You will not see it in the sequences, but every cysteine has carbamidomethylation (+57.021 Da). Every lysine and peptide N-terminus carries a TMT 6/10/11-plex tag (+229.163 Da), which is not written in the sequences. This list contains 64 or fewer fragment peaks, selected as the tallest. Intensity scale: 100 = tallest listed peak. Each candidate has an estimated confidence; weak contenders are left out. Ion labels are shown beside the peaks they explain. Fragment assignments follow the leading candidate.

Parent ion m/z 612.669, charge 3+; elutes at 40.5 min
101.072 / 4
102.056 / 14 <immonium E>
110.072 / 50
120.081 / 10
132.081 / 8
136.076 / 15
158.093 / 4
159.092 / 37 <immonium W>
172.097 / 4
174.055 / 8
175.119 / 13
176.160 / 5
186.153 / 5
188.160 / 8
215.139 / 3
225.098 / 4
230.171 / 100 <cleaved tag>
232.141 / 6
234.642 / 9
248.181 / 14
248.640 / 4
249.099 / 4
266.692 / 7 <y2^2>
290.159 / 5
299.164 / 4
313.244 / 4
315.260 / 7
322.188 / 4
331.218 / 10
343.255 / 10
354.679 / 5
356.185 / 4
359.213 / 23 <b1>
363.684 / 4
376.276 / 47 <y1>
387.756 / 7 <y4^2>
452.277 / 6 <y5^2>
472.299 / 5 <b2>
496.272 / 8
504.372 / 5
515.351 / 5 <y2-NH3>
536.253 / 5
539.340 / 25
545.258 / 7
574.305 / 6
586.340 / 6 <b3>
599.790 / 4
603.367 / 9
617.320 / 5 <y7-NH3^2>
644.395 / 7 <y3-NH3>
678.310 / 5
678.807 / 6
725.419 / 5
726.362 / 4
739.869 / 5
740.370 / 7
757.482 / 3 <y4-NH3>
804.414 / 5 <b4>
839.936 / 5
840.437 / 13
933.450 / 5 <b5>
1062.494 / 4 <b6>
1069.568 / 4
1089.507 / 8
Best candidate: EINW(diox)EELERK
Certainty: 0.90
Close rivals: n/a
Chemical formula: C75[13C]8H132N18[15N]2O26; Calculated mass: 1834.9831 Da; Intensity explained: 44%; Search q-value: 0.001; Source protein: Protein kinase C theta type (Prkcq, Q02111); Species: Mus musculus; Stretches of unproven order: L7-E8

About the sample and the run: Derived from Mus musculus. The proteins were cleaved with trypsin. Peptides were fragmented with HCD and the spectra were recorded on Q Exactive.